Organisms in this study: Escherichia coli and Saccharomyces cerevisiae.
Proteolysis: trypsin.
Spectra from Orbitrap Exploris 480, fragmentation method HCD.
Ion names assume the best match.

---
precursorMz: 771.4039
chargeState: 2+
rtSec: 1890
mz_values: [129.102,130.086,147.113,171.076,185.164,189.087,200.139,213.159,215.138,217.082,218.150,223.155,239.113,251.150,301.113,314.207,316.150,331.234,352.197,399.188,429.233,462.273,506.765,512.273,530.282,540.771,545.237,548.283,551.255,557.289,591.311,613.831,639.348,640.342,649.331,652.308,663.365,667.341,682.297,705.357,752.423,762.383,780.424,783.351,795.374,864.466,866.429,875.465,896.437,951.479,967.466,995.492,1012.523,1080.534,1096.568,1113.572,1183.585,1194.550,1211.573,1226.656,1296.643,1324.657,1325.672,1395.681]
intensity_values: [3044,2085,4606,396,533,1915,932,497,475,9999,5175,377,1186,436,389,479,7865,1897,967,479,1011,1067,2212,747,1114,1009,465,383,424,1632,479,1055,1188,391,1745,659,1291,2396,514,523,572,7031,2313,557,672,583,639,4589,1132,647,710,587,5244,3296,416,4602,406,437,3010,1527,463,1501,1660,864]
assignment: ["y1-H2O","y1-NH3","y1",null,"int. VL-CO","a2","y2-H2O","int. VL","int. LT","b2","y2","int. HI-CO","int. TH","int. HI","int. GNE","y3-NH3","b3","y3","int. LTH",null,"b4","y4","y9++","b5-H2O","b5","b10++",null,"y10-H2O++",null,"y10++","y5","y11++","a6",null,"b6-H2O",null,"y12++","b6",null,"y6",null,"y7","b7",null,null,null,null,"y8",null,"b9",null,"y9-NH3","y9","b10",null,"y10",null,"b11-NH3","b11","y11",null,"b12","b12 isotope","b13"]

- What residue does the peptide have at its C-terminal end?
  That is lysine (K).

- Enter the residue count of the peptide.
  The peptide has 14 residues.

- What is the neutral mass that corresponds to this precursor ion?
  Computed: 1540.793 Da. Method: (m/z − 1.00728) × 2.

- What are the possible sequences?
  SEVLTHIGNEMLAK
Conf.: firm

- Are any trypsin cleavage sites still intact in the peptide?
  No missed cleavages.

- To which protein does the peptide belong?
  PTS system galactitol-specific EIIA component (gatA, P69814, Escherichia coli), residues 16 to 29.